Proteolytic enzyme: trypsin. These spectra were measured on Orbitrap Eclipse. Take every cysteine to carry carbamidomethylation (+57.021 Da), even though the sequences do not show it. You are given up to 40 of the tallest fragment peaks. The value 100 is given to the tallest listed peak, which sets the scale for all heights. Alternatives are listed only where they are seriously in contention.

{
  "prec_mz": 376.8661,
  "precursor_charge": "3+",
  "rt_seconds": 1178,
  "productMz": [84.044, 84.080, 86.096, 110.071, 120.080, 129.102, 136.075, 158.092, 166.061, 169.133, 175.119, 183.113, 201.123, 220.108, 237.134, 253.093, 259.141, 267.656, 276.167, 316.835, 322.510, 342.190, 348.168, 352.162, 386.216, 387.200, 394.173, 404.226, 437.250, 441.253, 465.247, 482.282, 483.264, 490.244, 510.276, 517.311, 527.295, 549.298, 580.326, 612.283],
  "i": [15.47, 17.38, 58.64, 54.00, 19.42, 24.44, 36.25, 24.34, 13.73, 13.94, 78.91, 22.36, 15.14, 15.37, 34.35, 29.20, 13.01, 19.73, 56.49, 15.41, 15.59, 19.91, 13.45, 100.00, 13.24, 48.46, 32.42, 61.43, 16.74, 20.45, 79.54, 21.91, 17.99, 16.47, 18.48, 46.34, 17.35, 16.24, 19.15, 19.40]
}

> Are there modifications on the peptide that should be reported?
Yes, oxidation on M5.

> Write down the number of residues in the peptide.
Residue count: 9.

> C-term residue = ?
Residue: arginine (R).

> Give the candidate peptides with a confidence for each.
VHDLM(+15.99)LQTR (0.99)

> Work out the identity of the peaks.
352.162 b3 | 465.247 b4 | 175.119 y1 | 404.226 y3 | 86.096 imm(L/I) | 276.167 y2 | 110.071 imm(H) | 387.200 y3-NH3 | 517.311 y4 | 237.134 b2 | 253.093 int HD | 158.092 y1-NH3 | 612.283 b5 | 437.250 a4 | 84.044 imm(Q-NH3) | 386.216 y3-H2O | 259.141 y2-NH3

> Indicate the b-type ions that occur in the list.
b2, b3, b4 and b5.

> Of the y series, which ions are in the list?
y1, y2, y3 and y4.

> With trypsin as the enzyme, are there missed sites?
None.